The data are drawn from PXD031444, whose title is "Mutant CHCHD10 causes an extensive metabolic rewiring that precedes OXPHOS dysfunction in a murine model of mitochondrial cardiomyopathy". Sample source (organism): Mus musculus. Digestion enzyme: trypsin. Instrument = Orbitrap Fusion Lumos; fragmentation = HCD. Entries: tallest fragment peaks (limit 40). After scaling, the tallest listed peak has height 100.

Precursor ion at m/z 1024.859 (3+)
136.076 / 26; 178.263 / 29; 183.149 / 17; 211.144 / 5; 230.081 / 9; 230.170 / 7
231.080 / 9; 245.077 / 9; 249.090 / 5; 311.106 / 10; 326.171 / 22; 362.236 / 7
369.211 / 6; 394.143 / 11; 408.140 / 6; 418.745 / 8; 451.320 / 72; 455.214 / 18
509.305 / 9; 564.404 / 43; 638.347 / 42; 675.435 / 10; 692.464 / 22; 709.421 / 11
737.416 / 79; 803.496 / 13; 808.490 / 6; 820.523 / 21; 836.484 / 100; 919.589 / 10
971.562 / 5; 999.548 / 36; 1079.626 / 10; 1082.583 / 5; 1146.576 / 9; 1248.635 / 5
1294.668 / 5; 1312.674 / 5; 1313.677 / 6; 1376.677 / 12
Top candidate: [+304.2071]-GFEVVYM[+15.9949]TEPIDEYC[+57.0215]VQQLK[+304.2071]
Est. probability: 99%
Mods: a TMTpro tag on the N-terminus, oxidation on M7, carbamidomethylation on C15 and a TMTpro tag on K20; Calculated mass: 3071.5481 Da; Bond coverage: 14 of 19; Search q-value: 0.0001; Protein: Heat shock protein HSP 90-beta (Hsp90ab1, P11499); Position in protein: 507-526; Residues the ladder does not order: T8-E9, P10-Y14
Annotation:
451.320 → y1 +K[+304.2071]
564.404 → y2 +L
692.464 → y3 +Q
820.523 → y4 +Q
919.589 → y5 +V
1079.626 → y6 +C[+57.0215]
362.236 → b1 +[+304.2071]-G
509.305 → b2 +F
638.347 → b3 +E
737.416 → b4 +V
836.484 → b5 +V
999.548 → b6 +Y
1146.576 → b7 +M[+15.9949]
1376.677 → b9 +TE
675.435 → y3-NH3
803.496 → y4-NH3
1082.583 → b7-CH4SO
1312.674 → b9-CH4SO
709.421 → a4
808.490 → a5
183.149 → internal PI-CO
211.144 → internal PI
231.080 → internal M[+15.9949]T-H2O
245.077 → internal DE
249.090 → internal M[+15.9949]T
311.106 → internal YM[+15.9949]
326.171 → internal PID
408.140 → internal DEY
455.214 → internal EPID
136.076 → Imm-Y
1313.677 → b9-CH4SO M+1